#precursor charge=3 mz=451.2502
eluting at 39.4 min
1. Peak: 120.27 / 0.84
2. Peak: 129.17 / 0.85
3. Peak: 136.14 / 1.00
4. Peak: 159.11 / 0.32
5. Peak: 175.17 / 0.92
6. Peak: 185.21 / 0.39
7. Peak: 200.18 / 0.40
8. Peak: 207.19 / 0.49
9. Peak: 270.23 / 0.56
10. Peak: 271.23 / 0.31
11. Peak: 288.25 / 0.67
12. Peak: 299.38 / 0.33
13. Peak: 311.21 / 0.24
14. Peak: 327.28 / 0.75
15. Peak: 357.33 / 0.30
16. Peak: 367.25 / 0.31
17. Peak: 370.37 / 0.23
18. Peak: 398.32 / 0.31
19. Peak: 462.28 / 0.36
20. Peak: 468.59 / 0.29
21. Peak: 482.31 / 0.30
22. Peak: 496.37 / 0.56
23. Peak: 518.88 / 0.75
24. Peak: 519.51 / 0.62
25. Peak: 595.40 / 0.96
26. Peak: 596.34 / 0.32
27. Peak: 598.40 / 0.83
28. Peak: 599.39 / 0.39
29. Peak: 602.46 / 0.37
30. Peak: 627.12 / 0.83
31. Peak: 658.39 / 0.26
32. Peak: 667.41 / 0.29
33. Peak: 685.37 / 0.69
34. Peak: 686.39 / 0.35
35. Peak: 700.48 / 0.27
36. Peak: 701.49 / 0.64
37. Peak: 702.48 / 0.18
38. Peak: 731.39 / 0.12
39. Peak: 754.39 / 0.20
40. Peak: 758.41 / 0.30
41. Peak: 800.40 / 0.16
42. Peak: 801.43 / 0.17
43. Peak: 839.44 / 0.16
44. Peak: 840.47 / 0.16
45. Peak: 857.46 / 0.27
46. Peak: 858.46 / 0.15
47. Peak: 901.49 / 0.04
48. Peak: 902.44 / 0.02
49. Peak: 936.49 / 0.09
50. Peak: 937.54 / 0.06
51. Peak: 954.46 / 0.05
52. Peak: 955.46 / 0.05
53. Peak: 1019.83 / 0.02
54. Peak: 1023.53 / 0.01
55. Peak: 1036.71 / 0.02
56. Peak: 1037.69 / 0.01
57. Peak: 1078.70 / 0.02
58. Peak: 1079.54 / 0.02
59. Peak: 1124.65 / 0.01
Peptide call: VKGLPGDSFYIR
ID confidence: secure
PTMs: none
Molecular formula: C63H98N16O17
Calculated mass: 1350.7296 Da
Precursor mass error: -0.6 ppm
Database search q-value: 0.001
Assigned peaks: 175.17 = y1 | 288.25 = y2 | 598.40 = y4 | 685.37 = y5 | 800.40 = y6 | 857.46 = y7 | 954.46 = y8 | 1124.65 = y10 | 627.12 = y11^2 | 398.32 = b4 | 667.41 = b7 | 754.39 = b8 | 901.49 = b9 | 270.23 = y2-H2O | 839.44 = y7-H2O | 840.47 = y7-NH3 | 936.49 = y8-H2O | 200.18 = a2 | 370.37 = a4 | 120.27 = imm(F) | 136.14 = imm(Y) | 599.39 = y4 isotope | 686.39 = y5 isotope | 858.46 = y7 isotope | 902.44 = b9 isotope | 937.54 = y8-H2O isotope

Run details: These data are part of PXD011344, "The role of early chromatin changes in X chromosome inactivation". The sample was prepared from Mus musculus. Conditions of this sample: strain: TX1072 female embryonic stem cell line or derived clone; material: embryonic stem cell nuclear extract; extract: anti-FLAG immunoprecipitation, on-bead digest. Digest: trypsin. How were the spectra acquired? On Orbitrap Fusion, using HCD. Expect fragment mass errors of up to 0.5 m/z.